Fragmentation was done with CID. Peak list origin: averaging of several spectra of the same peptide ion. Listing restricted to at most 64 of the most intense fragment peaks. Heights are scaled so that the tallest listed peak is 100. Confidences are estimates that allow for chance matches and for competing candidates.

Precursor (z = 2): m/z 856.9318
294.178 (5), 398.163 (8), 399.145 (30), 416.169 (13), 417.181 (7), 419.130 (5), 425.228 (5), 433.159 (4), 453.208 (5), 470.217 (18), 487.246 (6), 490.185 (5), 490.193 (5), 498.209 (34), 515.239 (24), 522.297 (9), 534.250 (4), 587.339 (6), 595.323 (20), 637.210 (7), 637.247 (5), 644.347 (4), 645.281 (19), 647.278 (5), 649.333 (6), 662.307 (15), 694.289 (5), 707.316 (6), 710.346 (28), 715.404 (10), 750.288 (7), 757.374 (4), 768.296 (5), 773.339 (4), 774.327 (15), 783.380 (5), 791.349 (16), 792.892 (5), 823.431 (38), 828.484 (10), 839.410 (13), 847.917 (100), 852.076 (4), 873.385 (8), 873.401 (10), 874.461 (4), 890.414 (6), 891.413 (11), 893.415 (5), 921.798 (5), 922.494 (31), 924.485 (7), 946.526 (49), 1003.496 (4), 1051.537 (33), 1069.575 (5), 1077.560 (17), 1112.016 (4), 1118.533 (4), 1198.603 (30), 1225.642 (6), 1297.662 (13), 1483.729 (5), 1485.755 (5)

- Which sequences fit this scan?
  QTGEVFEVLDGLMFK
Confidence in the match: secure, 99%
Other contenders: none

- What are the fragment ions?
  294.178 y2
595.323 y5
710.346 y6
823.431 y7
922.494 y8
1051.537 y9
1198.603 y10
1297.662 y11
649.333 y11++
1483.729 y13
792.892 y14++
416.169 b4
515.239 b5
662.307 b6
791.349 b7
890.414 b8
1003.496 b9
1118.533 b10
398.163 b4-H2O
399.145 b4-NH3
498.209 b5-NH3
645.281 b6-NH3
773.339 b7-H2O
774.327 b7-NH3
873.385 b8-NH3
487.246 a5
847.917 precursor-H2O++
417.181 internal-DGLM

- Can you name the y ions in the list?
  y2, y5, y6, y7, y8, y9, y10, y11, y13 and y14.

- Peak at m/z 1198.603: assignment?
  The peak at m/z 1198.603 is y10: the last 10 residues (FEVLDGLMFK), charge 1+.

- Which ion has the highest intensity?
  The ion observed at m/z 847.917 is precursor-H2O++. It represents the whole peptide after loss of water.

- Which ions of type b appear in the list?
  b4, b5, b6, b7, b8, b9 and b10.